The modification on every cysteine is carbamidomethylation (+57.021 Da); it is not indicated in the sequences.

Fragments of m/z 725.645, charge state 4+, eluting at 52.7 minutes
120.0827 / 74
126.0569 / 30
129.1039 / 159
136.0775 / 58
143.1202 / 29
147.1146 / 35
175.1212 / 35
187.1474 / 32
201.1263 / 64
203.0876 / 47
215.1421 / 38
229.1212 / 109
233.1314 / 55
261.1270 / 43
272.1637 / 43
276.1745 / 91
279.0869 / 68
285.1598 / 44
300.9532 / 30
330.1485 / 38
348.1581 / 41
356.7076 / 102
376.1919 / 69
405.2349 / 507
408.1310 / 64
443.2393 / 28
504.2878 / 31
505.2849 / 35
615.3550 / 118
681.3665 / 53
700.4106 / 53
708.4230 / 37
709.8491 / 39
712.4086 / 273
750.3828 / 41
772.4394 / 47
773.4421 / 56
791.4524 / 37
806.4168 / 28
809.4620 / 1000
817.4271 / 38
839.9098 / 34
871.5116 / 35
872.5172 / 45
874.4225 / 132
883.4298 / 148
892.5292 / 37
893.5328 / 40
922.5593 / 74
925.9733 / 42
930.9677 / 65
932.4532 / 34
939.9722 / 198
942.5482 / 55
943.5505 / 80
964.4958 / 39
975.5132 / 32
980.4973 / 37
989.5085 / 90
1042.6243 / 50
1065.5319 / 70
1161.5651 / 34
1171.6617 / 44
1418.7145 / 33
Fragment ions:
mz,ion
809.4620,y_8
405.2349,y_8^2+
712.4086,y_7
939.9722,b_16^2+
129.1039,y_1-18
883.4298,b_15^2+
874.4225,b_15-18^2+
615.3550,y_6
229.1212,b_2
356.7076,y_7^2+
276.1745,int FK
989.5085,b_17^2+
120.0827,immonium F
376.1919,b_3
930.9677,b_16-18^2+
201.1263,a_2
136.0775,immonium Y
233.1314,int PY-28
261.1270,int PY
348.1581,int PYS
709.8491,b_12^2+
330.1485,int PYS-18
817.4271,b_7
791.4524,y_8-18
980.4973,b_17-18^2+
147.1146,y_1
505.2849,int PPPNV
839.9098,b_14^2+
932.4532,b_8
1161.5651,b_10
504.2878,b_4
Suggested sequence: DLFKPSEDQTKEPYSIVIPPPNVTGK
ID confidence: firm, 99%
Close rivals: -
Elemental formula: C132H207N31O42 | Theoretical neutral mass: 2898.5015 Da | Matched intensity: 72% | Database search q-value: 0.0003 | Observed mass: 2898.551 Da | Order not shown by the fragments: D1-L2, P5-E7, Q9-T10, K11-E12, P13-Y14, P21-G25

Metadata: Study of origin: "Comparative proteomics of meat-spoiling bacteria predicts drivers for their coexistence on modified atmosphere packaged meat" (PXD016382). The sample: material: bacterial cells; medium: meat simulation medium; time: exponential growth phase. Proteins were digested with trypsin. Instrument: Q Exactive HF-X, HCD.